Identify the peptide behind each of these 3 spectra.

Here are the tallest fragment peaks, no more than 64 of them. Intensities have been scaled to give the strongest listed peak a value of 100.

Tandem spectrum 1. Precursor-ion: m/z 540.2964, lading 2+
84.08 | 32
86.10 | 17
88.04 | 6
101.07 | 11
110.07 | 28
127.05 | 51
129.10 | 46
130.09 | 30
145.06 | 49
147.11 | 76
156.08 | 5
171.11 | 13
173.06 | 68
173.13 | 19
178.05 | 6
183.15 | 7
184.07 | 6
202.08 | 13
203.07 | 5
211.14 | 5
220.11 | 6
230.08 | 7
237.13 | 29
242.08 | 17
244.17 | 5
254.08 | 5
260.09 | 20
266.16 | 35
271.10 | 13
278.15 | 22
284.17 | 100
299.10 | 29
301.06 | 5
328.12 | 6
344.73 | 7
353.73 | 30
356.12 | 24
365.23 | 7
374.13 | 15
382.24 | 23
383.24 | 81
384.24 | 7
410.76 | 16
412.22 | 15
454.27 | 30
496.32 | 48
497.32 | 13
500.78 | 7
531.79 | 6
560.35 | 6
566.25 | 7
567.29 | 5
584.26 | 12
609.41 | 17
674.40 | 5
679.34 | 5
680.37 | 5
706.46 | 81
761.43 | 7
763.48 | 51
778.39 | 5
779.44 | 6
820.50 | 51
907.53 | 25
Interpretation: GDSGGPLIVHK (99%)
Mass error: +1.1 ppm
Protein match: Complement factor B (CFB, P00751)
Protein's organism: Homo sapiens
Neutral mass: 1078.578 Da
Residues whose order the peaks leave open: G1-D2
Ions assigned:
ion	m/z
y1	147.11
y2	284.17
y3	383.24
y4	496.32
y5	609.41
y6	706.46
y6²⁺	353.73
y7	763.48
y7²⁺	382.24
y8	820.50
y8²⁺	410.76
y9	907.53
y9²⁺	454.27
b2	173.06
b3	260.09
b5	374.13
b7	584.26
y1-H2O	129.10
y1-NH3	130.09
y2-H2O	266.16
y3-H2O	365.23
b3-H2O	242.08
b4-H2O	299.10
b5-H2O	356.12
b7-H2O	566.25
b8-H2O	679.34
a2	145.06
precursor-NH3²⁺	531.79
int. PL-CO	183.15
int. SGG-H2O	184.07
int. SGG	202.08
int. DS	203.07
int. PL	211.14
int. VH	237.13
int. PLIVH	560.35
K-NH3 immonium	84.08
L/I immonium	86.10
D immonium	88.04
H immonium	110.07

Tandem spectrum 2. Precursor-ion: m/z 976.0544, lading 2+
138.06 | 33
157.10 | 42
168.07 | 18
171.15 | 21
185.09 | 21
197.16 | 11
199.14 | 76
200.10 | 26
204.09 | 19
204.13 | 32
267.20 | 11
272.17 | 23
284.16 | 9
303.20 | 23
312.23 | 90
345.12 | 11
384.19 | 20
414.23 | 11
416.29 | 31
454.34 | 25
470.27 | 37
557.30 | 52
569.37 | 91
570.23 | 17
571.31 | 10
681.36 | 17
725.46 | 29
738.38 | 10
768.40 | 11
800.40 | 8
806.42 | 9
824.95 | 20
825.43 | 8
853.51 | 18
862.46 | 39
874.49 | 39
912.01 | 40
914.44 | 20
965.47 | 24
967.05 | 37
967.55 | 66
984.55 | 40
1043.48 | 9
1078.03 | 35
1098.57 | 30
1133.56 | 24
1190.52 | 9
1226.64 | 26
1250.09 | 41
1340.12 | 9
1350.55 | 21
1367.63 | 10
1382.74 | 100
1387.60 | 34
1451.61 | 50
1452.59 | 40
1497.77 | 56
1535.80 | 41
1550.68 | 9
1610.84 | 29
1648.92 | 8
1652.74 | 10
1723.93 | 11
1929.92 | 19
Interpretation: KVLLDGVQNPRAEDLVGK (99%)
Mass error: +2.3 ppm
Protein match: Complement C3 (C3, P01024)
Protein's organism: Homo sapiens
Neutral mass: 1950.094 Da
Residues whose order the peaks leave open: G6-V7, P10-D14, G17-K18
Ions assigned:
ion	m/z
y2	204.13
y3	303.20
y4	416.29
y9	984.55
y10	1098.57
y11	1226.64
y13	1382.74
y14	1497.77
y15	1610.84
y16	1723.93
y16²⁺	862.46
y17²⁺	912.01
b4	454.34
b5	569.37
b7	725.46
b8	853.51
b9	967.55
b14	1535.80
b14²⁺	768.40
b15	1648.92
b15²⁺	824.95
b16²⁺	874.49
precursor-H2O²⁺	967.05
int. GV	157.10
Another precursor seems to contribute: AQTTVTC[Carbamidomethyl]M[Oxidation]ENGWSPTPR, charge 2, m/z 976.44; its peaks: b2 200.10, y2 272.17, y4 470.27, y5 557.30, y7 800.40, y8 914.44, y10 1190.52, y11 1350.55, y12 1451.61, y13 1550.68

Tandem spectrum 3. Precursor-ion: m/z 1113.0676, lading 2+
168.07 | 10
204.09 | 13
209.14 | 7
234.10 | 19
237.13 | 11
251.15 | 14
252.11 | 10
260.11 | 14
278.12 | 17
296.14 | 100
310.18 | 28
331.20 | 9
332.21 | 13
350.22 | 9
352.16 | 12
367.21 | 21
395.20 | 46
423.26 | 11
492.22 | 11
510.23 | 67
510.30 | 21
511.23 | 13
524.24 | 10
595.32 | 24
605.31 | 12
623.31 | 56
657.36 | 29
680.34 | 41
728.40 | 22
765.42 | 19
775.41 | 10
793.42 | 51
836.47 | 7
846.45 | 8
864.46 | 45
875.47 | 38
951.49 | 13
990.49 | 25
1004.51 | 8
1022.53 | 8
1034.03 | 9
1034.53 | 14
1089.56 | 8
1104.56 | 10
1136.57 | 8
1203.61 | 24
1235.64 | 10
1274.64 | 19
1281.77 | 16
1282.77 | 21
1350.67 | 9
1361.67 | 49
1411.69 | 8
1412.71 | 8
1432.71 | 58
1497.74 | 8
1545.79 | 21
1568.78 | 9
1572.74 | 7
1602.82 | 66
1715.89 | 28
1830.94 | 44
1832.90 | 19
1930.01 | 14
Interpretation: GTHVDLGLASANVDFAFSLYK (99%)
Mass error: +1.9 ppm
Protein match: Alpha-1-antichymotrypsin (SERPINA3, P01011)
Protein's organism: Homo sapiens
Neutral mass: 2224.121 Da
Residues whose order the peaks leave open: G1-T2, Y20-K21
Ions assigned:
ion	m/z
y2	310.18
y3	423.26
y4	510.30
y5	657.36
y6	728.40
y7	875.47
y8	990.49
y9	1089.56
y10	1203.61
y11	1274.64
y12	1361.67
y13	1432.71
y14	1545.79
y15	1602.82
y16	1715.89
y17	1830.94
y18	1930.01
y19²⁺	1034.03
b3	296.14
b4	395.20
b5	510.23
b6	623.31
b7	680.34
b8	793.42
b9	864.46
b10	951.49
b11	1022.53
b12	1136.57
b13	1235.64
b14	1350.67
b15	1497.74
b16	1568.78
b3-H2O	278.12
b5-H2O	492.22
b6-H2O	605.31
b8-H2O	775.41
b9-H2O	846.45
b11-H2O	1004.51
a4	367.21
a6	595.32
a8	765.42
a9	836.47
int. HV-CO	209.14
int. HV	237.13
int. HVD	352.16
y19²⁺ M+1	1034.53

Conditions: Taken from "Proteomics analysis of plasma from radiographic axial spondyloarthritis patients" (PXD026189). This sample is of Homo sapiens origin. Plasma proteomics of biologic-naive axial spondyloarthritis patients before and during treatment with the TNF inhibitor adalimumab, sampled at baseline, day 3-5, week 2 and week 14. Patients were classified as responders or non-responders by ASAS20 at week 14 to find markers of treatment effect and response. Digested with trypsin. The experiment used Q Exactive HF as its mass spectrometer.